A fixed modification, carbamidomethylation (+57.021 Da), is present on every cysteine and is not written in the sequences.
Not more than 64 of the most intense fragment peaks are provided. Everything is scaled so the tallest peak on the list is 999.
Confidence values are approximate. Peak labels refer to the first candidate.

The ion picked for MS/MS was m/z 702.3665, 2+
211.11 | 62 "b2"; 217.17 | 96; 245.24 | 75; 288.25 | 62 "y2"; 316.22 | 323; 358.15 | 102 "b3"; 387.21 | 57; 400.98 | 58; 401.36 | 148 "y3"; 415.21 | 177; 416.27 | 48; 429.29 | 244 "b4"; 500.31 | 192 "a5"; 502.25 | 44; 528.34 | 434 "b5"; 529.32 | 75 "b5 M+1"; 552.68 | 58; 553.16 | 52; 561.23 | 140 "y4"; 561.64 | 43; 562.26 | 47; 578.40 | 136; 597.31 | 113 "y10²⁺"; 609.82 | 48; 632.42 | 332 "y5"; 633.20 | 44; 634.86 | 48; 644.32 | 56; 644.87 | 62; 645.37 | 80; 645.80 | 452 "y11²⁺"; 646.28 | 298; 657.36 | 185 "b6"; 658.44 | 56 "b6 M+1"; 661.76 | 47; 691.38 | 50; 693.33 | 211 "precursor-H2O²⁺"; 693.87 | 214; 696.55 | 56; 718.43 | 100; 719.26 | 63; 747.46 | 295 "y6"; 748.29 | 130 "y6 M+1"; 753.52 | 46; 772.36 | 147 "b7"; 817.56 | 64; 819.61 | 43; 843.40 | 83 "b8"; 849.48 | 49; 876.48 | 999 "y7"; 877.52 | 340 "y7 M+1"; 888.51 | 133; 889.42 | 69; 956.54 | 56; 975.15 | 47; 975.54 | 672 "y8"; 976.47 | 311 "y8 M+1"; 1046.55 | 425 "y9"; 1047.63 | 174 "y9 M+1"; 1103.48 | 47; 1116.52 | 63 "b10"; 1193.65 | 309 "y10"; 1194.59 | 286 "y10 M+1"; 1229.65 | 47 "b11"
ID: LPFAVEDACLLR - confident, 99%
Mods: only the fixed ones | Theoretical neutral mass: 1402.7279 Da | Share of listed intensity explained: 71% | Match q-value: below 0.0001 | Observed mass: 1402.718 Da | Order taken from the database: none

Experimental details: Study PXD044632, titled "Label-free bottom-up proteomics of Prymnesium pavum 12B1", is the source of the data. Organism: Prymnesium parvum. Experimental condition: strain: 12B1; material: lyophilized cell pellet; extract: tryptic peptides (urea/SDS lysate). Enzymatic digestion was performed using trypsin. Which instrument and fragmentation? Orbitrap Fusion and CID. Fragment masses are of low resolution, good to about 0.5 m/z.